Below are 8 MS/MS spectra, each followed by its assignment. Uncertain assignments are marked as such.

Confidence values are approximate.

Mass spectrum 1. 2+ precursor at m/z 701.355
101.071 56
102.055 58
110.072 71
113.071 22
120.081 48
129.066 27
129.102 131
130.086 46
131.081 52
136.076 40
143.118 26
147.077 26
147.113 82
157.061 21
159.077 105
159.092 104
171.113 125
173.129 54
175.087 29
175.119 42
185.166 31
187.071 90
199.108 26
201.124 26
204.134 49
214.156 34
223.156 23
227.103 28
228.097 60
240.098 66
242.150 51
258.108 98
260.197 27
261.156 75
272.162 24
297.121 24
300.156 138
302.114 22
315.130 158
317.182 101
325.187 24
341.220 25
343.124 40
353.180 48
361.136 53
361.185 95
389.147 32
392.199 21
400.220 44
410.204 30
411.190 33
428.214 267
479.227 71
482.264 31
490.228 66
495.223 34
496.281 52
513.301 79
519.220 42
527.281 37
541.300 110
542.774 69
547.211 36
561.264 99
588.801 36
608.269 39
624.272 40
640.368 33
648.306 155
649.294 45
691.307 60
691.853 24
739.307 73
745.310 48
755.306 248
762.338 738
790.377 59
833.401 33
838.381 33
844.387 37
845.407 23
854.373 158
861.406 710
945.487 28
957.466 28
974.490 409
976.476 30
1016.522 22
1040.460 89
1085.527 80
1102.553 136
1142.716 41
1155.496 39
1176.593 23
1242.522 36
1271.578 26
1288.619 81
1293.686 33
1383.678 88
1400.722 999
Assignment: LGEQLVNSAEGT[Formyl]R
Confidence in the match: 0.90
Modifications: formylation on T12; Chemical formula: C57H96N18O23; Theoretical neutral mass: 1400.6896 Da
Fragment matches: 762.338 [y7], 861.406 [y8], 974.490 [y9], 428.214 [b4], 315.130 [GEQ internal], 300.156 [b3], 1102.553 [y10], 171.113 [b2], 541.300 [b5], 159.077 [SA internal], 561.264 [y5], 258.108 [EQ internal], 361.185 [y3], 187.071 [GE internal], 1288.619 [y12], 1085.527 [y10-NH3], 513.301 [a5], 542.774 [y10-H2O 2+], 490.228 [y4], 240.098 [EQ-H2O internal], 102.055 [Imm-E], 101.071 [Imm-Q], 131.081 [SA-CO internal], 242.150 [QL internal], 745.310 [y7-NH3], 400.220 [a4], 175.119 [y1], 844.387 [y8-NH3], 214.156 [QL-CO internal], 640.368 [b6], 411.190 [b4-NH3], 410.204 [b4-H2O], 957.466 [y9-NH3], 143.118 [a2], 1271.578 [y12-NH3], 341.220 [QLV internal], 272.162 [a3], 297.121 [GEQ-H2O internal]

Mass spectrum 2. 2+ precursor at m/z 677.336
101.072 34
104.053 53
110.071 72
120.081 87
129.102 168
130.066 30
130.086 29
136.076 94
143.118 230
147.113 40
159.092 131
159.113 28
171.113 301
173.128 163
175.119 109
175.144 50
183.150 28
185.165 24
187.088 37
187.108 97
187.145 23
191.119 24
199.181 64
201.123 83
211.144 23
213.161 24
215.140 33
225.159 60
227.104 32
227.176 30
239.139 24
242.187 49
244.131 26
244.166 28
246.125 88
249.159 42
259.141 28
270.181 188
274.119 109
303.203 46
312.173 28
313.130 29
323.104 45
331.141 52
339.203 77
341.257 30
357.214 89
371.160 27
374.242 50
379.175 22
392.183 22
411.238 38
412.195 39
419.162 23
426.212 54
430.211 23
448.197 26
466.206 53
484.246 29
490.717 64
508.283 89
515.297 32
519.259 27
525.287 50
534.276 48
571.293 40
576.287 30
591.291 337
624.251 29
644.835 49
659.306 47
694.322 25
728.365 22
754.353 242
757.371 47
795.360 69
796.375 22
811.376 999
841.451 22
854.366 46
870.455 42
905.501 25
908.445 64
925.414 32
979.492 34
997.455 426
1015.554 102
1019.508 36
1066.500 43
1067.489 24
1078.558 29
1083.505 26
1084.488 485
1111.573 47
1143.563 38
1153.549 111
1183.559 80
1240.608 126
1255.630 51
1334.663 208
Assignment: TVSSAITES[Formyl]FQR
Confidence in the match: 0.35
Close rivals: something unlisted - 0.65
Fragment matches: 173.128 [a2], 1153.549 [y10], 175.119 [y1], 120.081 [Imm-F], 201.123 [b2], 795.360 [y6], 908.445 [y7], 979.492 [y8], 101.072 [Imm-Q], 694.322 [y5]

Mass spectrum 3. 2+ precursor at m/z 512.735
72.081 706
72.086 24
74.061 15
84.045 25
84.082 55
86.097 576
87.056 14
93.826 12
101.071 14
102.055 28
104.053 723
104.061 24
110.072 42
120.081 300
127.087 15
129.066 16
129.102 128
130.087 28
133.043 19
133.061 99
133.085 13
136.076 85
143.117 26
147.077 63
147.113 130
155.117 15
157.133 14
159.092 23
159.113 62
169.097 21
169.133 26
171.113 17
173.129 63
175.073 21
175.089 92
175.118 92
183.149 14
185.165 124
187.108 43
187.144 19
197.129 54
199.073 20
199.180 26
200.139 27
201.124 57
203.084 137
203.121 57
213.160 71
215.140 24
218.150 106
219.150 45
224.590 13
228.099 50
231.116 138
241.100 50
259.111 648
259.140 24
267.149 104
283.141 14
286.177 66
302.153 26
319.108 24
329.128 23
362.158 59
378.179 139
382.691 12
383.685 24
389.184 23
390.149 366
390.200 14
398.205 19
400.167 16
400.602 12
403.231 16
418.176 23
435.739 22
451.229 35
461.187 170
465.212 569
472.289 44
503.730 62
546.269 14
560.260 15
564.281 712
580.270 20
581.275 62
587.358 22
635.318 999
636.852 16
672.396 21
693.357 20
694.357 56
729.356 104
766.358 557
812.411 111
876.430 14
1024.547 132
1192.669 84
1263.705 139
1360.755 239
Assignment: [Formyl]-MVMAVSC[Carbamidomethyl]AK
Confidence in the match: 0.85
Close rivals: something unlisted - 0.15
Modifications: formylation on the N-terminus and carbamidomethylation on C7; Chemical formula: C41H73N11O13S3; Theoretical neutral mass: 1023.4551 Da
Fragment matches: 635.318 [y6], 104.053 [Imm-M], 564.281 [y5], 72.081 [Imm-V], 259.111 [b2], 465.212 [y4], 766.358 [y7], 390.149 [b3], 461.187 [b4], 378.179 [y3], 231.116 [a2], 203.084 [MA internal], 147.113 [y1], 129.102 [y1-H2O], 218.150 [y2], 175.089 [MA-CO internal], 503.730 [precursor-H2O 2+], 159.113 [VS-CO internal], 362.158 [a3], 201.124 [y2-NH3], 84.082 [Imm-K-NH3], 241.100 [b2-H2O], 187.108 [VS internal], 130.087 [y1-NH3], 200.139 [y2-H2O], 143.117 [AV-CO internal], 302.153 [VMA internal], 383.685 [y7 2+], 319.108 [SC[Carbamidomethyl]A internal], 418.176 [AVSC[Carbamidomethyl] internal], 389.184 [MAVS internal], 169.097 [VS-H2O internal], 133.043 [Imm-C(cam)], 171.113 [AV internal], 560.260 [b5], 546.269 [y5-H2O]

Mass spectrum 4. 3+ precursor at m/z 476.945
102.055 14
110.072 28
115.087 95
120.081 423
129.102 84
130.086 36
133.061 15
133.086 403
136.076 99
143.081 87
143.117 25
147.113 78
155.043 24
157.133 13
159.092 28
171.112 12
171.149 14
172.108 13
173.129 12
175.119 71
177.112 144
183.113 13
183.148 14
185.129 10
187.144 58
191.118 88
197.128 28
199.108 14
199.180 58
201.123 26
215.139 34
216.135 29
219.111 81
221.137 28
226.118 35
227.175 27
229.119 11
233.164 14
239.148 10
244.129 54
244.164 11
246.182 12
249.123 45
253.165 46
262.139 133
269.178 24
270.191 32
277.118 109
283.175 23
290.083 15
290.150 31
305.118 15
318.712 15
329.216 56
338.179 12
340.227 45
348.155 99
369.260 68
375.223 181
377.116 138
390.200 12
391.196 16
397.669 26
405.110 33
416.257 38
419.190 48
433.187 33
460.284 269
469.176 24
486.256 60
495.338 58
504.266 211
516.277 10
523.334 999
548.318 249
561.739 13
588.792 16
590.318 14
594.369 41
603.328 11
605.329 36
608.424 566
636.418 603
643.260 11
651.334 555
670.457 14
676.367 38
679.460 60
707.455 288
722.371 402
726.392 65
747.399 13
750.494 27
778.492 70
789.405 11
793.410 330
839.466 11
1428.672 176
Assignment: IRVPGIAAFELS[Formyl]K
Confidence in the match: 0.90
Modifications: formylation on S12; Chemical formula: C66H109N17O18; Theoretical neutral mass: 1427.8137 Da
Fragment matches: 523.334 [b5], 636.418 [b6], 608.424 [a6], 651.334 [y5], 120.081 [Imm-F], 722.371 [y6], 793.410 [y7], 707.455 [b7], 504.266 [y4], 375.223 [y3], 262.139 [y2], 277.118 [FE internal], 348.155 [AFE internal], 115.087 [AA-CO internal], 191.118 [AF-CO internal], 143.081 [AA internal], 129.102 [y1-H2O], 219.111 [AF internal], 147.113 [y1], 778.492 [b8], 369.260 [b3], 679.460 [a7], 486.256 [y4-H2O], 495.338 [a5], 244.129 [y2-H2O], 419.190 [AAFE internal], 253.165 [b2-NH3], 249.123 [FE-CO internal], 130.086 [y1-NH3], 270.191 [b2], 290.150 [AAF internal], 197.128 [VP internal], 750.494 [a8], 201.123 [LS[Formyl]-CO internal], 143.117 [GI-CO internal], 318.712 [b6 2+], 102.055 [Imm-E], 157.133 [IA-CO internal], 390.200 [FEL internal], 171.112 [GI internal], 229.119 [LS[Formyl] internal], 185.129 [IA internal]

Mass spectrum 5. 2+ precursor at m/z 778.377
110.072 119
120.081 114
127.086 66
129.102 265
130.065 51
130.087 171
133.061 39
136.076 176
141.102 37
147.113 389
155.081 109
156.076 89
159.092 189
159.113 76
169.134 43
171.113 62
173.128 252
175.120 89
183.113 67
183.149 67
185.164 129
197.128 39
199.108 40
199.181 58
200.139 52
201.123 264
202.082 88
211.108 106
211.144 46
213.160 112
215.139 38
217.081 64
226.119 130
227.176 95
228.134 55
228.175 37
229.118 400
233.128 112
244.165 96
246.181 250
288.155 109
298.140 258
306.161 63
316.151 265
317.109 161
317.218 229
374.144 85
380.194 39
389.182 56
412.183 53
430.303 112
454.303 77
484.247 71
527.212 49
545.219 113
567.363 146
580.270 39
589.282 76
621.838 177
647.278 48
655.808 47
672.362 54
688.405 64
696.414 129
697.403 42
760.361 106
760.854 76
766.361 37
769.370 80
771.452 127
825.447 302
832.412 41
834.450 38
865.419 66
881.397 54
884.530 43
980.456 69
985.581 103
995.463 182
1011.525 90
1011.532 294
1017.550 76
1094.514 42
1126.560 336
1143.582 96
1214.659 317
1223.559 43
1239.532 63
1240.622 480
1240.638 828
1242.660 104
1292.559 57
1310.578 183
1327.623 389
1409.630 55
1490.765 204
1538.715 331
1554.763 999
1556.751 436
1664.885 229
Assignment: S[Formyl]LSNDWEEHLAVK
Confidence in the match: 0.50
Close rivals: [Formyl]-SLSNDWEEHLAVK - 0.35; something unlisted - 0.15
Localization is not certain.
Fragment matches for the leading candidate: 229.118 [b2], 147.113 [y1], 1327.623 [y11], 1126.560 [y9], 825.447 [y7], 129.102 [y1-H2O], 316.151 [b3], 201.123 [a2], 298.140 [b3-H2O], 246.181 [y2], 317.218 [y3], 159.092 [Imm-W], 1310.578 [b11], 130.087 [y1-NH3], 317.109 [SND internal], 567.363 [y5], 696.414 [y6], 110.072 [Imm-H], 545.219 [b5], 430.303 [y4], 288.155 [a3], 211.108 [b2-H2O], 1011.525 [y8], 769.370 [precursor-H2O 2+], 1239.532 [b10], 1292.559 [b11-H2O], 1409.630 [b12], 412.183 [b4-H2O], 527.212 [b5-H2O], 647.278 [b11-NH3 2+], 655.808 [y11-NH3 2+], 1223.559 [y10-NH3], 380.194 [EHL internal]

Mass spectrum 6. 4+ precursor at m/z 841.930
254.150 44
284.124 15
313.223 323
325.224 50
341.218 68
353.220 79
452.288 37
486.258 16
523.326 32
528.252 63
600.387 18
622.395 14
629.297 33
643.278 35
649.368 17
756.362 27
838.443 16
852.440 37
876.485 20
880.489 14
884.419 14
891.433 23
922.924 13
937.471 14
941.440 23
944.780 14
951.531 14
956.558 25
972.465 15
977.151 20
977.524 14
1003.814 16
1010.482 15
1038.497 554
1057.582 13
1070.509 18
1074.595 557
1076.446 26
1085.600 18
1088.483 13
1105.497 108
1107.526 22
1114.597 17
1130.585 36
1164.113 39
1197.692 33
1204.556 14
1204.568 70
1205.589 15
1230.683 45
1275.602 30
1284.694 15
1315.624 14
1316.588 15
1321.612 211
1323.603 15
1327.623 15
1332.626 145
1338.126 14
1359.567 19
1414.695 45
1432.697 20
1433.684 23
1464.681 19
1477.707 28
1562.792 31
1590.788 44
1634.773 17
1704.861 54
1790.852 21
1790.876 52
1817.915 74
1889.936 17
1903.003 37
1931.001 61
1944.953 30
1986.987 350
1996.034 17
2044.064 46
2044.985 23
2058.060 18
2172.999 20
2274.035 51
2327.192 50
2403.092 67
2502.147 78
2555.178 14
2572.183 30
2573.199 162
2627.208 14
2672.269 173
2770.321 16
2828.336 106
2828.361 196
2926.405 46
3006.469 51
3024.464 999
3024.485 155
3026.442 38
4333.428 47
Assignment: not identified

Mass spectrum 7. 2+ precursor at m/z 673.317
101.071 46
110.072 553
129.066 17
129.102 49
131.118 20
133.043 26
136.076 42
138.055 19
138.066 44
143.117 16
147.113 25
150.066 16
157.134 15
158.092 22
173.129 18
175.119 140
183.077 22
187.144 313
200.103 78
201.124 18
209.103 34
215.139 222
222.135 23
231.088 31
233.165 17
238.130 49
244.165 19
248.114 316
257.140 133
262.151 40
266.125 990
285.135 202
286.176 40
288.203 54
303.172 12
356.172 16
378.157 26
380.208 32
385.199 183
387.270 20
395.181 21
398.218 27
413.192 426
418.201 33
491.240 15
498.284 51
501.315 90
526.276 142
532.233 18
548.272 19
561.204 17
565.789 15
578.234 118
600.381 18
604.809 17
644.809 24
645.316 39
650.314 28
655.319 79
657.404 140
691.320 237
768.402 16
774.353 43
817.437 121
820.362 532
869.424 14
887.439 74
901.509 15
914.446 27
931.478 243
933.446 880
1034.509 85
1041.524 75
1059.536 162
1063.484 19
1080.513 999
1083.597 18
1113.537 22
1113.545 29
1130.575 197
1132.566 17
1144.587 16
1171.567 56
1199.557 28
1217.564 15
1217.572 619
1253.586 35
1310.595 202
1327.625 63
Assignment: GAHFIELC[Carbamidomethyl]S[Formyl]QR
Confidence in the match: 0.90
Modifications: carbamidomethylation on C8 and formylation on S9; Chemical formula: C57H88N18O18S; Theoretical neutral mass: 1344.6245 Da
Fragment matches: 1080.513 [y8], 266.125 [b3], 933.446 [y7], 1217.572 [y9], 110.072 [Imm-H], 820.362 [y6], 413.192 [b4], 248.114 [b3-H2O], 691.320 [y5], 285.135 [HF internal], 385.199 [a4], 526.276 [b5], 175.119 [y1], 257.140 [HF-CO internal], 578.234 [y4], 655.319 [b6], 498.284 [a5], 238.130 [a3], 101.071 [a2], 209.103 [AH internal], 418.201 [y3], 1199.557 [y9-H2O], 398.218 [HFI internal], 133.043 [Imm-C(cam)], 644.809 [y10 2+], 158.092 [y1-NH3], 395.181 [b4-H2O], 1063.484 [y8-NH3], 129.066 [b2], 561.204 [y4-NH3], 768.402 [b7], 356.172 [AHF internal]

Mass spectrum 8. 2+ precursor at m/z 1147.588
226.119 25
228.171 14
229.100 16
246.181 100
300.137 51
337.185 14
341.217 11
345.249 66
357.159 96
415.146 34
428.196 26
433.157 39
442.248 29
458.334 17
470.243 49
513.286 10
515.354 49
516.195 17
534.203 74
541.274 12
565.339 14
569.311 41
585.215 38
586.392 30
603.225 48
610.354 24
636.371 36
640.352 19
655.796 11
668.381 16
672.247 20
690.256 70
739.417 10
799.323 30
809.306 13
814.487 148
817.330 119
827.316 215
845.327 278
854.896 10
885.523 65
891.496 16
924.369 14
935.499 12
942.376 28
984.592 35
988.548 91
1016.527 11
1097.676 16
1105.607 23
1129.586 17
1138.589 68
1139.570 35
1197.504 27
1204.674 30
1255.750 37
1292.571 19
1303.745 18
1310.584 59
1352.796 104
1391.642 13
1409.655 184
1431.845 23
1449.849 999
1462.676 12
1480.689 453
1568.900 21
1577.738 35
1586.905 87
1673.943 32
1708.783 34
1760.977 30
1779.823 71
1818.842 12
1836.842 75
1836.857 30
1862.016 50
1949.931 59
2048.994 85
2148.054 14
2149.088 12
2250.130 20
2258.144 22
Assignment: TS[Formyl]SETSSHPPGTIVAPMAGLVVK
Confidence in the match: 0.30
Close rivals: TSS[Formyl]ETSSHPPGTIVAPMAGLVVK - 0.30; T[Formyl]SSETSSHPPGTIVAPMAGLVVK - 0.20; [Formyl]-TSSETSSHPPGTIVAPMAGLVVK - 0.05; something unlisted - 0.15
Localization is not certain.
Fragment matches for the leading candidate: 1449.849 [y15], 1480.689 [b15], 845.327 [b8], 827.316 [b8-H2O], 1409.655 [b14], 814.487 [y8], 817.330 [a8], 1352.796 [y14], 246.181 [y2], 357.159 [PMAG internal], 1586.905 [y16], 2048.994 [b21], 1836.842 [b19], 534.203 [b5], 1779.823 [b18], 690.256 [b7-H2O], 1138.589 [precursor-H2O 2+], 345.249 [y3], 885.523 [y9], 1949.931 [b20], 1310.584 [b13], 300.137 [APM internal], 1862.016 [y19], 470.243 [PMAGL internal], 515.354 [y5], 603.225 [b6-H2O], 569.311 [PMAGLV internal], 433.157 [b4], 1255.750 [y13], 1577.738 [b16], 984.592 [y10], 1708.783 [b17], 415.146 [b4-H2O], 1673.943 [y17], 586.392 [y6], 1760.977 [y18], 942.376 [b9], 1197.504 [b12], 1431.845 [y15-H2O], 1568.900 [y16-H2O], 1292.571 [b13-H2O], 458.334 [y4], 516.195 [b5-H2O], 229.100 [PM internal], 1097.676 [y11], 2148.054 [b22], 228.171 [y2-H2O], 924.369 [b9-H2O], 1391.642 [b14-H2O], 1818.842 [b19-H2O], 1462.676 [b15-H2O], 341.217 [AGLV internal], 655.796 [b13 2+], 854.896 [b17 2+]

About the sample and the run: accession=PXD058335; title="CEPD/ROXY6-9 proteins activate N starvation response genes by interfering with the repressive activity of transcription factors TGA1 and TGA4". The sample originates from Arabidopsis thaliana. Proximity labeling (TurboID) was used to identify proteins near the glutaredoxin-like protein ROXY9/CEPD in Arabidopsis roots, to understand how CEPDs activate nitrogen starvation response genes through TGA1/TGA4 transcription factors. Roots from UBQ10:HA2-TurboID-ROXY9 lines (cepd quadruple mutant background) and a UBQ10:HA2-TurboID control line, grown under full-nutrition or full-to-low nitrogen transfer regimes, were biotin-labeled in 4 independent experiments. The digesting enzyme was trypsin. Recorded on Q Exactive HF. Fragment m/z values are singly charged equivalents where a charge could be assigned, and as recorded otherwise.